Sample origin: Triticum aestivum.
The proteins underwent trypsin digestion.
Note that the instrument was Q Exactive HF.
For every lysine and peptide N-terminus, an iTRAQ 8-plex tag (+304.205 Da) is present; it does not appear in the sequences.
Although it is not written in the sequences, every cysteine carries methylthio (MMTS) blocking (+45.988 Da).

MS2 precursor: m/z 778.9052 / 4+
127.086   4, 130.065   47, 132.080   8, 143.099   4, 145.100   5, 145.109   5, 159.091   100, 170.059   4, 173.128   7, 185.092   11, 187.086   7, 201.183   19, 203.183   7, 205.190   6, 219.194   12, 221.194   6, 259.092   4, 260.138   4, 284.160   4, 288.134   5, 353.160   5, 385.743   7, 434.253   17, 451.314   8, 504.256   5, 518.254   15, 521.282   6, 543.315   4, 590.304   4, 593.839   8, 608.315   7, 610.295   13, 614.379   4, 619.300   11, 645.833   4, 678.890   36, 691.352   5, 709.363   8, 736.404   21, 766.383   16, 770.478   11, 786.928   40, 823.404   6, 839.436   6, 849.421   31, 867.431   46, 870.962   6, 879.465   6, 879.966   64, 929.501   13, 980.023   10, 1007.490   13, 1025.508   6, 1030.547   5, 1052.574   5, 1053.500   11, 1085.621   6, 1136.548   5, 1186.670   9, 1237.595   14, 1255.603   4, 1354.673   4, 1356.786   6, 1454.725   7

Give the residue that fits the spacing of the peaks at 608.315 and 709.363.
Peak-to-peak difference 101.048; matches threonine (T), residue mass 101.048.

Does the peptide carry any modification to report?
Modifications to report: none.

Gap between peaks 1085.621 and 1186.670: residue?
Gap of 101.049 observed, consistent with residue mass 101.048 for threonine (T).

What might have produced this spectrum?
1. ESSTGTWTTVWTDGLTSLDRYK (99%)

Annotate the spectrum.
ion	m/z
immonium W	159.09
y12 2+	879.97
b6	867.43
y11 2+	786.93
y9 2+	678.89
b6-H2O	849.42
y10 2+	736.40
b1	434.25
b5	766.38
b9-H2O	1237.60
y13 2+	929.50
y3	770.48
y14 2+	980.02
y7	1186.67
b4	709.36
y1	451.31
y7 2+	593.84
b3	608.32
y3 2+	385.74
y12-H2O 2+	870.96
y6	1085.62
b2	521.28
a6	839.44
int(TW)	288.13
b8-H2O	1136.55
y15 2+	1030.55
b4-H2O	691.35
b10	1354.67
int(TW-CO)	260.14
b3-H2O	590.30
b9	1255.60
y2	614.38
y6 2+	543.32

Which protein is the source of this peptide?
Ribulose bisphosphate carboxylase large chain (rbcL, P11383), residues 60 to 81 (other genes whose proteins hold it: 17).

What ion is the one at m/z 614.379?
mz=614.379; ion=y2; description=the last 2 residues (YK), charge 1+

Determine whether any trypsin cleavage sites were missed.
1 (after R20).